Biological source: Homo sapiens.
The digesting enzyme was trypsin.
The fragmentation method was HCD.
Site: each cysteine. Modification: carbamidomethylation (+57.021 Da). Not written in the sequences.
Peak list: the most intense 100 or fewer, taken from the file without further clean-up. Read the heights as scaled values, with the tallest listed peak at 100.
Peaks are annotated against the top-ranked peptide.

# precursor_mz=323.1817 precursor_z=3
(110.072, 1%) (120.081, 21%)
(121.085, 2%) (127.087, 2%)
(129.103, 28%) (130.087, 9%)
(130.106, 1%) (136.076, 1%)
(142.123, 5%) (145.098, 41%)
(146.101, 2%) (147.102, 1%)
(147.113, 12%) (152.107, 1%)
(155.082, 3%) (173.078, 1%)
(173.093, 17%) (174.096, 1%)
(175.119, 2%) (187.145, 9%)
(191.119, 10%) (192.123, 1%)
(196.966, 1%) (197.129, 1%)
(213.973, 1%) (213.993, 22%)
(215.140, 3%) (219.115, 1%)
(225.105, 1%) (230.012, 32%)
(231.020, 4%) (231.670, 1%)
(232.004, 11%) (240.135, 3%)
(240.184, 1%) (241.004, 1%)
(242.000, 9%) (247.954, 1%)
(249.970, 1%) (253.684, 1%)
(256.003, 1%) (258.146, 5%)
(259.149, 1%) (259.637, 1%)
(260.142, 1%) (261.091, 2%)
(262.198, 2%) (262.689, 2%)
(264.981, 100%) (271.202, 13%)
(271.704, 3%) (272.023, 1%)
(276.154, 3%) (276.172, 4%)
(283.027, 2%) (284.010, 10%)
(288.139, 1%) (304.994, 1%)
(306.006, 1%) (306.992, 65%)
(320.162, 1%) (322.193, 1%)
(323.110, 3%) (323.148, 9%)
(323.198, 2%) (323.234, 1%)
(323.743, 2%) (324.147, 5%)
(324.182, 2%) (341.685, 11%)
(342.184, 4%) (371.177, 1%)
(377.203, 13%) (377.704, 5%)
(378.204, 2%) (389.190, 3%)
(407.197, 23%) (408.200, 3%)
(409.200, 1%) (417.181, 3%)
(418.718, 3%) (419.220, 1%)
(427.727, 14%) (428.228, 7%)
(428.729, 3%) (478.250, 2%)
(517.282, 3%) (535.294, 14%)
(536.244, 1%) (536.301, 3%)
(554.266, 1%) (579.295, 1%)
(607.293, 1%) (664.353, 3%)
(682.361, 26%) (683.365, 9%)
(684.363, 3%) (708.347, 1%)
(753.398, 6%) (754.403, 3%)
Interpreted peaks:
y1 +K	147.113
y2 +E	276.154
y3 +M	407.197
y4 +K	535.294
y5 +F	682.361
y5^2+	341.685
y6 +A	753.398
y6^2+	377.203
y7^2+ +T	427.727
b2 +IT	215.140
y1-18	129.103
y1-17	130.087
y2-18	258.146
y3-18	389.190
y4-18	517.282
y4-17^2+	259.637
y5-18	664.353
y7-18^2+	418.718
b2-18	197.129
a2	187.145
int(TAF)	320.162
int(AFKM)	478.250
immonium F	120.081
immonium F iso1	121.085
y1-18 iso1	130.106
y2-18 iso1	259.149
y5^2+ iso1	342.184
y6^2+ iso1	377.704
y6^2+ iso2	378.204
y3 iso1	408.200
y3 iso2	409.200
y7-18^2+ iso1	419.220
y7^2+ iso1	428.228
y7^2+ iso2	428.729
y4 iso1	536.301
y5 iso1	683.365
y5 iso2	684.363
y6 iso1	754.403
Best hit: ITAFKMEK (confidence 0.99)
Mods: none; From protein: Exosome complex component RRP45 (EXOSC9, Q06265); Location: 293-300; Taxon: Homo sapiens; Stretches of unproven order: none